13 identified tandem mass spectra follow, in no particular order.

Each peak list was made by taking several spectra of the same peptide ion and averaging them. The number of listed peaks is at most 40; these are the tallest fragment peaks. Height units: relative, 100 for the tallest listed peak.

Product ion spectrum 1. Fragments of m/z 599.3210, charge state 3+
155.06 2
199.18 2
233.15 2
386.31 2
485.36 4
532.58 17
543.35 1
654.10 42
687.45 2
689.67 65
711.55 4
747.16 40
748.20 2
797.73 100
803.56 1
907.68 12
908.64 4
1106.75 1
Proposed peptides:
  AMTDAAGDRPVILVNPR: 99%
Modified residues: none | Calculated monoisotopic mass: 1794.9411 Da | Share of listed intensity explained: 96% | Order not shown by the fragments: A1-M2, A6-D8, P10-V11, N15-R17
Fragment assignments: 386.31 y3+; 485.36 y4+; 711.55 y6+; 907.68 y8+; 532.58 y9++; 654.10 y12++; 689.67 y13++; 747.16 y14++; 797.73 y15++; 908.64 y8+ 13C

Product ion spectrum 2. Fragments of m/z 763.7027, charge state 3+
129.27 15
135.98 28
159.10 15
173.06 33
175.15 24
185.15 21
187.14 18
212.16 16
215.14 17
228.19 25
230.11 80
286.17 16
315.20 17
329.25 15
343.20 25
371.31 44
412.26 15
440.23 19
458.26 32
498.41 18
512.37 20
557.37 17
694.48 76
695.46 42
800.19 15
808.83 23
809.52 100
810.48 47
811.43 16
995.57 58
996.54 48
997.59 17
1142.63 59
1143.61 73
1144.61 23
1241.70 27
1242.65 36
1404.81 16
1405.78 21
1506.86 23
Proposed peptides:
  DGGLDVVQTYVFWN[+0.9840]GHEPVR: 99%
Modified residues: deamidation on N14 | Calculated monoisotopic mass: 2288.0862 Da | Share of listed intensity explained: 61% | Order not shown by the fragments: D1-G2, V7-T9, G15-E17, P18-V19
Fragment assignments: 175.15 y1+; 371.31 y3+; 694.48 y6+; 809.52 y7+; 995.57 y8+; 498.41 y8++; 1142.63 y9+; 1241.70 y10+; 1404.81 y11+; 173.06 b2+; 230.11 b3+; 343.20 b4+; 458.26 b5+; 557.37 b6+; 212.16 b3-H2O+; 440.23 b5-H2O+; 315.20 a4+; 159.10 W immonium; 695.46 y6+ 13C; 810.48 y7+ 13C

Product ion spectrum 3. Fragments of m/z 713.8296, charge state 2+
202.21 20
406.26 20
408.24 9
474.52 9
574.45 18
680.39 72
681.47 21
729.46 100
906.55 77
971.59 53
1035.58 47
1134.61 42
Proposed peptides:
  DIYEILM[+15.9949]DENR: 90%
Modified residues: oxidation on M7 | Calculated monoisotopic mass: 1425.6446 Da | Share of listed intensity explained: 65% | Order not shown by the fragments: D1-Y3, M7-R11
Fragment assignments: 680.39 y5+; 906.55 y7+; 1035.58 y8+; 729.46 b6-H2O+; 681.47 y5+ 13C

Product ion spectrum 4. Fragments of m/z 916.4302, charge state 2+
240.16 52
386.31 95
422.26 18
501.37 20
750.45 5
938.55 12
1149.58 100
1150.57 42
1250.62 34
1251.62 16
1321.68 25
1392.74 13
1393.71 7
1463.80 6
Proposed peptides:
  EAAPAAATPDMYAADPAAK: 90%
Modified residues: none | Calculated monoisotopic mass: 1830.8458 Da | Share of listed intensity explained: 85% | Order not shown by the fragments: E1-P4, P9-A14, P16-K19
Fragment assignments: 386.31 y4+; 501.37 y5+; 1149.58 y11+; 1250.62 y12+; 1321.68 y13+; 1392.74 y14+; 1463.80 y15+; 422.26 b5-H2O+; 1150.57 y11+ 13C; 1251.62 y12+ 13C; 1393.71 y14+ 13C

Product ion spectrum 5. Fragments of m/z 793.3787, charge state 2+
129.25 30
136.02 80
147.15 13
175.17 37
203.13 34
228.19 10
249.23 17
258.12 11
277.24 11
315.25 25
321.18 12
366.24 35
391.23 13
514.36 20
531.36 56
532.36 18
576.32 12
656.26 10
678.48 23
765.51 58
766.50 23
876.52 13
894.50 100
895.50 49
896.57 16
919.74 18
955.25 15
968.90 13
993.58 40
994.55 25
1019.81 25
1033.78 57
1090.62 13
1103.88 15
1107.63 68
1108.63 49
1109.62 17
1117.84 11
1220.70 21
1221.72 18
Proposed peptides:
  AMYLNVESFPC[+57.0215]VR: 99%
Modified residues: carbamidomethylation on C11 | Calculated monoisotopic mass: 1584.7429 Da | Share of listed intensity explained: 70% | Order not shown by the fragments: A1-M2, P10-R13
Fragment assignments: 531.36 y4+; 678.48 y5+; 765.51 y6+; 894.50 y7+; 993.58 y8+; 1107.63 y9+; 1220.70 y10+; 203.13 b2+; 366.24 b3+; 514.36 y4-NH3+; 876.52 y7-H2O+; 1090.62 y9-NH3+; 576.32 b5-NH3+; 175.17 y1+ or a2+; 136.02 Y immonium; 532.36 y4+ 13C; 766.50 y6+ 13C; 895.50 y7+ 13C; 994.55 y8+ 13C; 1108.63 y9+ 13C; 1221.72 y10+ 13C

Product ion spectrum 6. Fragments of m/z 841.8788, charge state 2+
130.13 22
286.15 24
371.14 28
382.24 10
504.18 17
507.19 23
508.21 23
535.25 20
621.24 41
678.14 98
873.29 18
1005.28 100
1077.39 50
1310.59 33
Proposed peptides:
  ATLSSFADPDGDGGSSAK: 90%
Modified residues: none | Calculated monoisotopic mass: 1681.7431 Da | Share of listed intensity explained: 66% | Order not shown by the fragments: A1-L3, S5-A7, D8-G11, D12-K18
Fragment assignments: 621.24 y7+; 1005.28 y11+; 1310.59 y14+; 286.15 b3+; 130.13 y1-NH3+; 873.29 y10-NH3+; 678.14 y8+ or b7+

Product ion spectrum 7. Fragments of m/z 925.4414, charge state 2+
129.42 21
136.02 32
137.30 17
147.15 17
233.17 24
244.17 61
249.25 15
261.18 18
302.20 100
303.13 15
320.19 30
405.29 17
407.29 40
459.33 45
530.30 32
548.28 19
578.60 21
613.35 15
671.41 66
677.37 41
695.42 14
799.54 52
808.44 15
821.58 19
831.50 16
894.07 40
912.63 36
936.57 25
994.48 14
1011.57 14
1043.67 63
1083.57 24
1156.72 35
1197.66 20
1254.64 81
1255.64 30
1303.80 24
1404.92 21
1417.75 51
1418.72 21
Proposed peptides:
  ATFLYGNFDNSNVYPK: 99%
Modified residues: none | Calculated monoisotopic mass: 1848.8683 Da | Share of listed intensity explained: 46% | Order not shown by the fragments: A1-F3, N10-V13
Fragment assignments: 147.15 y1+; 244.17 y2+; 407.29 y3+; 821.58 y7+; 936.57 y8+; 1083.57 y9+; 1197.66 y10+; 1254.64 y11+; 1417.75 y12+; 320.19 b3+; 302.20 b3-H2O+; 1011.57 b9-H2O+; 405.29 a4+; 136.02 Y immonium; 1255.64 y11+ 13C; 1418.72 y12+ 13C

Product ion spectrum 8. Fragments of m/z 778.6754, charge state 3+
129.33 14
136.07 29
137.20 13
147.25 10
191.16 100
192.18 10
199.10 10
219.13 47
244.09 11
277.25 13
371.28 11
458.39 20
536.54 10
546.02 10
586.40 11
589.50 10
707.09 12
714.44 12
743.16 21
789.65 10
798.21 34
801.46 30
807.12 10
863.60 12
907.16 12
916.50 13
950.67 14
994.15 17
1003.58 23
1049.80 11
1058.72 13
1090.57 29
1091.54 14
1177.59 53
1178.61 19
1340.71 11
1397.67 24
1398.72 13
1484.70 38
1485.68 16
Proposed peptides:
  AFESSSLQSGYSSSDSQQSSHK: 99%
Modified residues: none | Calculated monoisotopic mass: 2333.0044 Da | Share of listed intensity explained: 81% | Order not shown by the fragments: A1-F2, S20-H21
Fragment assignments: 147.25 y1+; 371.28 y3+; 458.39 y4+; 586.40 y5+; 714.44 y6+; 801.46 y7+; 916.50 y8+; 1003.58 y9+; 1090.57 y10+; 546.02 y10++; 1177.59 y11+; 589.50 y11++; 1340.71 y12+; 1397.67 y13+; 1484.70 y14+; 743.16 y14++; 807.12 y15++; 863.60 y16++; 907.16 y17++; 950.67 y18++; 994.15 y19++; 1058.72 y20++; 219.13 b2+; 191.16 a2+; 136.07 Y immonium; 1091.54 y10+ 13C; 1178.61 y11+ 13C; 1398.72 y13+ 13C; 1485.68 y14+ 13C

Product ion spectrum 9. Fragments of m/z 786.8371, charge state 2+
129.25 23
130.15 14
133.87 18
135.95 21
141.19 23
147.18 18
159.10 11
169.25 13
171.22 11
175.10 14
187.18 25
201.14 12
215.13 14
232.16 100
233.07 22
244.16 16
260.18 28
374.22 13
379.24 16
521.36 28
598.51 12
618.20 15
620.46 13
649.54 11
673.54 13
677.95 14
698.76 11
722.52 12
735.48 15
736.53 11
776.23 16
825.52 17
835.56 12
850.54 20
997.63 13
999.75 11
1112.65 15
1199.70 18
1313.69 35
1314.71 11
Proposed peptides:
  C[+57.0215]VNSDFDDVAATMK: 99%
Modified residues: carbamidomethylation on C1 | Calculated monoisotopic mass: 1571.6596 Da | Share of listed intensity explained: 50% | Order not shown by the fragments: C1-V2, T12-M13
Fragment assignments: 147.18 y1+; 379.24 y3+; 521.36 y5+; 620.46 y6+; 735.48 y7+; 850.54 y8+; 997.63 y9+; 1112.65 y10+; 1199.70 y11+; 1313.69 y12+; 260.18 b2+; 374.22 b3+; 129.25 y1-H2O+; 232.16 a2+; 1314.71 y12+ 13C

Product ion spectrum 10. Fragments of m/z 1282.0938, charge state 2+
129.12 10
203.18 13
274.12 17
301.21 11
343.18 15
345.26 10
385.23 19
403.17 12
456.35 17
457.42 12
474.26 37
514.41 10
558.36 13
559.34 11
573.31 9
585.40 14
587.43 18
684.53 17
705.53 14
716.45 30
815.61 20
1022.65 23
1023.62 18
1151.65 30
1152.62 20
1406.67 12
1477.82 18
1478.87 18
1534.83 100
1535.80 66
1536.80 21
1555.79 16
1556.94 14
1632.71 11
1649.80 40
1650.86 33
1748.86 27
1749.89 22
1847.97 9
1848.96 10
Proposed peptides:
  AMAAEIEVVDGPNDEGEMFTRPGK: 99%
Modified residues: none | Calculated monoisotopic mass: 2562.1730 Da | Share of listed intensity explained: 80% | Order not shown by the fragments: A1-M2, P12-D14, G16-M18, P22-K24
Fragment assignments: 301.21 y3+; 457.42 y4+; 558.36 y5+; 705.53 y6+; 1022.65 y9+; 1151.65 y10+; 1477.82 y13+; 1534.83 y14+; 1649.80 y15+; 1748.86 y16+; 1847.97 y17+; 203.18 b2+; 274.12 b3+; 345.26 b4+; 474.26 b5+; 587.43 b6+; 716.45 b7+; 815.61 b8+; 129.12 y1-H2O+; 1632.71 y15-NH3+; 456.35 b5-H2O+; 1023.62 y9+ 13C; 1152.62 y10+ 13C; 1478.87 y13+ 13C; 1535.80 y14+ 13C; 1650.86 y15+ 13C; 1749.89 y16+ 13C; 1848.96 y17+ 13C

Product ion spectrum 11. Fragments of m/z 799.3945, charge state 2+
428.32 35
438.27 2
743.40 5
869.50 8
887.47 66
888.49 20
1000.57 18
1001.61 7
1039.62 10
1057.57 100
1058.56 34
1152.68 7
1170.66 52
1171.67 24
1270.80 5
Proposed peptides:
  AGAEVIGISGDDAASHK: 90%
Modified residues: none | Calculated monoisotopic mass: 1596.7744 Da | Share of listed intensity explained: 98% | Order not shown by the fragments: A1-V5, S9-G10, D11-K17
Fragment assignments: 743.40 y7+; 887.47 y9+; 1000.57 y10+; 1057.57 y11+; 1170.66 y12+; 428.32 b5+; 869.50 y9-H2O+; 1039.62 y11-H2O+; 1152.68 y12-H2O+; 888.49 y9+ 13C; 1001.61 y10+ 13C; 1058.56 y11+ 13C; 1171.67 y12+ 13C

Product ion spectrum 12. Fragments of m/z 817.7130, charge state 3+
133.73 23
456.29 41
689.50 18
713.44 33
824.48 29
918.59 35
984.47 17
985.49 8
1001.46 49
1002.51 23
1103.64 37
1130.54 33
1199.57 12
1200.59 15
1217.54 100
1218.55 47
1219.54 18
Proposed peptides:
  EIVDHIDLWLSEC[+57.0215]QEQGHDK: 90%
Modified residues: carbamidomethylation on C13 | Calculated monoisotopic mass: 2450.1172 Da | Share of listed intensity explained: 86% | Order not shown by the fragments: E1-L10, C13-Q14, E15-Q16, G17-K20
Fragment assignments: 456.29 y4+; 713.44 y6+; 1001.46 y8+; 1130.54 y9+; 1217.54 y10+; 824.48 y7-NH3+; 984.47 y8-NH3+; 1199.57 y10-H2O+; 1200.59 y10-NH3+; 689.50 b6-H2O+; 1103.64 b9-H2O+; 985.49 y8-NH3+ 13C; 1002.51 y8+ 13C; 1218.55 y10+ 13C

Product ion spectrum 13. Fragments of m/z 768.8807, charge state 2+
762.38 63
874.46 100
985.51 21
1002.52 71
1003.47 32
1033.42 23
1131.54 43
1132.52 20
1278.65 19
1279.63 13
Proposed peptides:
  EEFEQISASVLER: 90%
Modified residues: none | Calculated monoisotopic mass: 1535.7468 Da | Share of listed intensity explained: 79% | Order not shown by the fragments: I6-R13
Fragment assignments: 874.46 y8+; 1002.52 y9+; 1131.54 y10+; 1278.65 y11+; 985.51 y9-NH3+; 1003.47 y9+ 13C; 1132.52 y10+ 13C; 1279.63 y11+ 13C

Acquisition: The sample material stems from Zea mays. MS2 fragmentation method: HCD. Fragment tolerance: 0.5 m/z.